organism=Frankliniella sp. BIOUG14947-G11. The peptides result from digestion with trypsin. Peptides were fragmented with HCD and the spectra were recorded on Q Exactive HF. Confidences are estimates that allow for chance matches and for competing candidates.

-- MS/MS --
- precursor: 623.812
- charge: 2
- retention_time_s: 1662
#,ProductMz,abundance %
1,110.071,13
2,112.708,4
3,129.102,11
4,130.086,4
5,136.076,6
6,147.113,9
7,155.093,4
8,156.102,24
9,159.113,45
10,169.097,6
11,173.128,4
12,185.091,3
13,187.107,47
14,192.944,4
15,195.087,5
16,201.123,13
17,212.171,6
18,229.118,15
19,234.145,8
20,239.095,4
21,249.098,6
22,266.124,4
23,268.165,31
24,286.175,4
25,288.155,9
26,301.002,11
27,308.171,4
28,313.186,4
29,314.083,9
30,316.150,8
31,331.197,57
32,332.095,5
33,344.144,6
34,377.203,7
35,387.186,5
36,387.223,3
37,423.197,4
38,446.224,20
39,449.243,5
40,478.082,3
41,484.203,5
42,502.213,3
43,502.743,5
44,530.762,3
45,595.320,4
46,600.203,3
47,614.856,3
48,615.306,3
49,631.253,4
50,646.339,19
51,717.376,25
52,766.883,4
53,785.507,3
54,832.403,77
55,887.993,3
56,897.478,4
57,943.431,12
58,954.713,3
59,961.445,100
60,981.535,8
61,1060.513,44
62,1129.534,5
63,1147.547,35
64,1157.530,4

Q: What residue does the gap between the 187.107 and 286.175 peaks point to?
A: The gap amounts to 99.068; the matching residue is valine (V) at residue mass 99.068.

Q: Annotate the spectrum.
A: 147.113 is y1; 234.145 is y2; 331.197 is y3; 446.224 is y4; 646.339 is y5; 717.376 is y6; 832.403 is y7; 961.445 is y8; 1060.513 is y9; 530.762 is y9++; 1147.547 is y10; 187.107 is b2; 286.175 is b3; 129.102 is y1-H2O; 130.086 is y1-NH3; 313.186 is y3-H2O; 943.431 is y8-H2O; 1129.534 is y10-H2O; 169.097 is b2-H2O; 268.165 is b3-H2O; 159.113 is a2; 185.091 is PS internal; 201.123 is VE-CO internal; 229.118 is VE internal; 288.155 is K(+72.02)D-CO internal; 316.150 is K(+72.02)D internal; 344.144 is VED internal; 387.186 is DAK(+72.02) internal; 502.213 is DAK(+72.02)D internal

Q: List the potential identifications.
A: VSVEDAK(+72.02)DPSK
Assignment confidence: 0.90